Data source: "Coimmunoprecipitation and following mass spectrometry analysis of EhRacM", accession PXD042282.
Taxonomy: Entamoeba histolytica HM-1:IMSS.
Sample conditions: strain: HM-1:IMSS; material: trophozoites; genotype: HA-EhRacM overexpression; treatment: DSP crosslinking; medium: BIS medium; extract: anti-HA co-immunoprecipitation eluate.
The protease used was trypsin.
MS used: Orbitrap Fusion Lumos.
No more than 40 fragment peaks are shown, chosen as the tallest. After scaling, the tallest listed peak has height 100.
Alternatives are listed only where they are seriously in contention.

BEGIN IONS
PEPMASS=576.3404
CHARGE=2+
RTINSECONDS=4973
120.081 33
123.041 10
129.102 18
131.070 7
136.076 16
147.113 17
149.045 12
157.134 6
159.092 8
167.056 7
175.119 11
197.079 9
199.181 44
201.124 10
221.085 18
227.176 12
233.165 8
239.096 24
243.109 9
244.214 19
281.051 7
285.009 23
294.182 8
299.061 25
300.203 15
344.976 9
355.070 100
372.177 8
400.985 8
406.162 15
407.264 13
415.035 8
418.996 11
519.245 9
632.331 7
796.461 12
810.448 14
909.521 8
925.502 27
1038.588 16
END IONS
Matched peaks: 147.113: y1 +K, 294.182: y2 +F, 407.264: y3 +L, 796.461: y6 +EFI, 925.502: y7 +E, 1038.588: y8 +L, 227.176: b2 +IL, 632.331: b5 +EEF, 129.102: y1-H2O, 199.181: a2, 372.177: int LEE, 406.162: int EEF, 519.245: int LEEF, 120.081: immonium F
Match: ILEEFILFK, 99%
Elemental formula: C58H90N10O14
Calculated monoisotopic mass: 1150.6638 Da
Precursor error: +2.1 ppm
Explained intensity: 37%
Bonds covered: 7 of 8
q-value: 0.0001
Protein match: PH domain-containing protein (EHI_012510, C4LTN8)
Location: 354-362
Organism: Entamoeba histolytica
Observed mass: 1150.666 Da